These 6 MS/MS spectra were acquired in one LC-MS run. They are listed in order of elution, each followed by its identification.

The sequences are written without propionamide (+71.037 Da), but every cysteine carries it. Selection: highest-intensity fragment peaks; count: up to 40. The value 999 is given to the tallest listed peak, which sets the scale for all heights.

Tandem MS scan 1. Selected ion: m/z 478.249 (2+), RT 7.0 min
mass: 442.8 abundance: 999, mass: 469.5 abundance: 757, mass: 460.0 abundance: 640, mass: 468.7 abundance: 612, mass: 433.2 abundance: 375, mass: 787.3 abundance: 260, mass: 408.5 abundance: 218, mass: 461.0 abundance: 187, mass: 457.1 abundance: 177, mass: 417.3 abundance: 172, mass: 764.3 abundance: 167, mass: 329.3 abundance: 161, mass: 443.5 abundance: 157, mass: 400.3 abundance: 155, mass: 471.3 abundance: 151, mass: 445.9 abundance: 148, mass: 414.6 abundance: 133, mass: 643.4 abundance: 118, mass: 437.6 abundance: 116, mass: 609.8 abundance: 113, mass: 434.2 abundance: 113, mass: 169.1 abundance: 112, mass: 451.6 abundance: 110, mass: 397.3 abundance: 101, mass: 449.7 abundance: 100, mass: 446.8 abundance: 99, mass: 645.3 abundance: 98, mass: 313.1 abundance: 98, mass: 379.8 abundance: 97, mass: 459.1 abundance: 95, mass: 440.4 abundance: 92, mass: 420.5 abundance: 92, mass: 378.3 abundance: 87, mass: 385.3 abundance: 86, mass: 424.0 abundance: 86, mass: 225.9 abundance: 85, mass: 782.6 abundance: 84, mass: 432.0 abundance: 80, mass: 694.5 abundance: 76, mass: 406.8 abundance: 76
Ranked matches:
#1 APGSTAAAGPR	99%
Chemical formula: C39H66N14O14
Bonds covered: 6 of 10
Peak identities: 169.1 b2 | 329.3 y3 | 400.3 y4 | 442.8 y10^2 | 469.5 precursor-18^2 | 471.3 y5 | 643.4 y7 | 787.3 y9

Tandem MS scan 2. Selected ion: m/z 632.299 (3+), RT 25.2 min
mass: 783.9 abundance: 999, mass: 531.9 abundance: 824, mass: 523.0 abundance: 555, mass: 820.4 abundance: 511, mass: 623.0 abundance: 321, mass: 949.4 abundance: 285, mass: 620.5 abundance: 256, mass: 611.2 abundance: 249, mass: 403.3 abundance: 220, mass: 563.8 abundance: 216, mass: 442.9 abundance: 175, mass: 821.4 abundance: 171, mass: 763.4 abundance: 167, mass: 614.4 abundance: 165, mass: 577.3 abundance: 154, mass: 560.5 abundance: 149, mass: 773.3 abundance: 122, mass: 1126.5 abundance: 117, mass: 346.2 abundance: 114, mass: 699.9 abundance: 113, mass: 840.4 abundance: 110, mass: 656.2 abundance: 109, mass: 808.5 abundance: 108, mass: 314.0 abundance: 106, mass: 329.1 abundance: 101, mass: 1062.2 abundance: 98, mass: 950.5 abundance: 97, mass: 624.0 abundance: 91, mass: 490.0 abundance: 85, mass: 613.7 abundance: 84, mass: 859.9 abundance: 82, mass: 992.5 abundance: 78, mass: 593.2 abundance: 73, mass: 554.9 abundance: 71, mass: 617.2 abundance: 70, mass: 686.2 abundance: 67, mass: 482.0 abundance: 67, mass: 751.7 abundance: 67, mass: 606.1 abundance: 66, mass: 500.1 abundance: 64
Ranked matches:
#1 QSIPASGQPGSPHEMESR	90%
Chemical formula: C77H123N25O29S
Bonds covered: 6 of 17
Peak identities: 329.1 b3 | 523.0 y15^3 | 563.8 y10^2 | 623.0 b13^2 | 656.2 y12^2 | 699.9 y13^2 | 783.9 y15^2 | 808.5 b16-18^2 | 840.4 y16^2 | 992.5 b11-18 | 1126.5 y10

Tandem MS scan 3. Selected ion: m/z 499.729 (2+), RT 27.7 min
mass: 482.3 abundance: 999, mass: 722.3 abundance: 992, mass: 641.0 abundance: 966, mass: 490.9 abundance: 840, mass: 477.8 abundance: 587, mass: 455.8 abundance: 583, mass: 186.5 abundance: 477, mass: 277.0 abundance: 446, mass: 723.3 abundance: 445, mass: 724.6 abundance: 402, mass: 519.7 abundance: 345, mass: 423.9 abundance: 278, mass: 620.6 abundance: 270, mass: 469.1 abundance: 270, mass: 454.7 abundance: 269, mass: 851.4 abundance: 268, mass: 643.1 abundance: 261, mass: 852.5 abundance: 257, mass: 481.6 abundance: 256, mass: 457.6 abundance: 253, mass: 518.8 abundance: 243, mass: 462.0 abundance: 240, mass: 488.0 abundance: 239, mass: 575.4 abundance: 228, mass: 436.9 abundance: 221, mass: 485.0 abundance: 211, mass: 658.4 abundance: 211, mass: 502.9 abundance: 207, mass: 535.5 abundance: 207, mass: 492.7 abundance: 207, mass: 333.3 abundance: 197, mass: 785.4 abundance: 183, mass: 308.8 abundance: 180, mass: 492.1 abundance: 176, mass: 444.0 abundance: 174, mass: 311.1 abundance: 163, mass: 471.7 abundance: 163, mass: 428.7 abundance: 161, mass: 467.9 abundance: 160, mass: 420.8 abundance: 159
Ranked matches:
#1 FEM[+15.9949]LEADK	99%
Chemical formula: C43H67N9O16S
Bonds covered: 5 of 7
Peak identities: 277.0 b2 | 333.3 y3 | 423.9 b3 | 462.0 y4 | 490.9 precursor-18^2 | 575.4 y5 | 722.3 y6 | 723.3 y6 iso1 | 851.4 y7

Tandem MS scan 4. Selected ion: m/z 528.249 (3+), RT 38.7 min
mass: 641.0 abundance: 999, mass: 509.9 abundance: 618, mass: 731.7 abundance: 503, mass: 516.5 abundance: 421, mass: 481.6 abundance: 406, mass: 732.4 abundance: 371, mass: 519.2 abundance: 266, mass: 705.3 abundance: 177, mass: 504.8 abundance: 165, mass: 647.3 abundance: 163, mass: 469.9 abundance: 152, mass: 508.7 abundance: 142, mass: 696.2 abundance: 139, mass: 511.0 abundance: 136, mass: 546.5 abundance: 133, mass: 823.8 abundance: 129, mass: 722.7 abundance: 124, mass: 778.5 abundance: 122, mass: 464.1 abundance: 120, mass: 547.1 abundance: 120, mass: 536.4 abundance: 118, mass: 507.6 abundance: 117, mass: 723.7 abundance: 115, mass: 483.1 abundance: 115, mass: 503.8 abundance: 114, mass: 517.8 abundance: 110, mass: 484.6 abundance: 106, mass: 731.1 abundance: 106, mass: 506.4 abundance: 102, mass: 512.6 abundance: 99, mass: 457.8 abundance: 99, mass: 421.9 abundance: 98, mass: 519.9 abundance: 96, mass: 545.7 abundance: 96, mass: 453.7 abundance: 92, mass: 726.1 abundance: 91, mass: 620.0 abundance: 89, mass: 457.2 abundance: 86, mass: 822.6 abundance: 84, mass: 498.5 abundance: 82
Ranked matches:
#1 CQYEPIMETNRK	90%
Chemical formula: C66H107N19O22S2
Bonds covered: 2 of 11
Peak identities: 641.0 y10^2 or b10^2 | 647.3 y5 | 778.5 y6

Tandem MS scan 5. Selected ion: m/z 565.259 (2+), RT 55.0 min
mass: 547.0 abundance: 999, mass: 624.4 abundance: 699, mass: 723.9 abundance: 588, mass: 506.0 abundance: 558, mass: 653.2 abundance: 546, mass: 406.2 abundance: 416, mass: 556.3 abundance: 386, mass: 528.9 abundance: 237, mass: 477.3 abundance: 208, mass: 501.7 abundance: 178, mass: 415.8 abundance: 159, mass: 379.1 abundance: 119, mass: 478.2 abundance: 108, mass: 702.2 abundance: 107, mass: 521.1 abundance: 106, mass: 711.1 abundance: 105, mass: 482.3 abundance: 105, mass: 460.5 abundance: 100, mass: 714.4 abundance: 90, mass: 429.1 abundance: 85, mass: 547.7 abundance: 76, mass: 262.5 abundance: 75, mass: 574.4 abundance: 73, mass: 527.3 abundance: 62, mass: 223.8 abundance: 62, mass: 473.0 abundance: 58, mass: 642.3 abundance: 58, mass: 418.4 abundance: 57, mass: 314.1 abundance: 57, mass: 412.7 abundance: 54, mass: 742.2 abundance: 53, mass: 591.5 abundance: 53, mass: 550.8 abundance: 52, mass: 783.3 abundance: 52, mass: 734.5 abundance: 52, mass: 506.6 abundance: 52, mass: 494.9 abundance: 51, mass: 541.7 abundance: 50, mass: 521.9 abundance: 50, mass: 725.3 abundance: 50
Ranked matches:
#1 GADYVFAGCR	90%
Chemical formula: C49H72N14O15S
Bonds covered: 4 of 9
Peak identities: 379.1 a4 | 406.2 y3 | 477.3 y4 | 501.7 y8^2 | 506.0 b5 | 556.3 precursor-18^2 | 624.4 y5 | 653.2 b6

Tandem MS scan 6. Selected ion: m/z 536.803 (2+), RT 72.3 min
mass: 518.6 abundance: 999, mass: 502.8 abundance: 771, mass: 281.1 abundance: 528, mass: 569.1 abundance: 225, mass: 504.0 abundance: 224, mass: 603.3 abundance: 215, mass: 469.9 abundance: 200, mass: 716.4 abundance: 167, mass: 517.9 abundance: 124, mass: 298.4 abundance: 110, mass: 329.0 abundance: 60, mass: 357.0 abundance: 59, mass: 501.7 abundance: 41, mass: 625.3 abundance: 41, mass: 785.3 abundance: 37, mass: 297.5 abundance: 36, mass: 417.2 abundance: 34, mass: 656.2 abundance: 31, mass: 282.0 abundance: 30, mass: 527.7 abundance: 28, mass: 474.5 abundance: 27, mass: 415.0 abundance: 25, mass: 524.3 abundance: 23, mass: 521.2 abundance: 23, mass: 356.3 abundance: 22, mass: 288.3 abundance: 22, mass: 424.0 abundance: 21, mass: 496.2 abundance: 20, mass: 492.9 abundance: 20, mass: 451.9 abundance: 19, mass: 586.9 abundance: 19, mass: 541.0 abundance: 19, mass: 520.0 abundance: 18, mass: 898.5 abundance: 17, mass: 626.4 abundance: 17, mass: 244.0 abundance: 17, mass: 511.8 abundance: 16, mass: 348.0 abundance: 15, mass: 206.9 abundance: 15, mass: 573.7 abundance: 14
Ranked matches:
#1 AGDILVSEIR	99%
Chemical formula: C46H81N13O16
Bonds covered: 5 of 9
Peak identities: 288.3 y2 | 329.0 a4 | 357.0 b4 | 417.2 y3 | 469.9 b5 | 504.0 y4 | 527.7 precursor-18^2 | 569.1 b6 | 603.3 y5 | 656.2 b7 | 716.4 y6 | 785.3 b8

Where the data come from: This one is from Desulfovibrio falkowii. Tests whether Desulfovibrio desulfuricans strain G11 fixes CO2 through the reductive glycine pathway. Label-free proteomes of cells grown autotrophically (H2/CO2/sulphate) were compared with cells grown heterotrophically with added acetate (acetate/H2/CO2/sulphate), in biological replicates; only two heterotrophic runs are in this set. Sample conditions: strain: G11 (DSM 7057); material: cells; medium: heterotrophic (acetate/H2/CO2/sulphate); time: late exponential phase. The protease here was trypsin. Recorded with CID fragmentation (instrument: LTQ Orbitrap). Expect fragment mass errors of up to 0.5 m/z.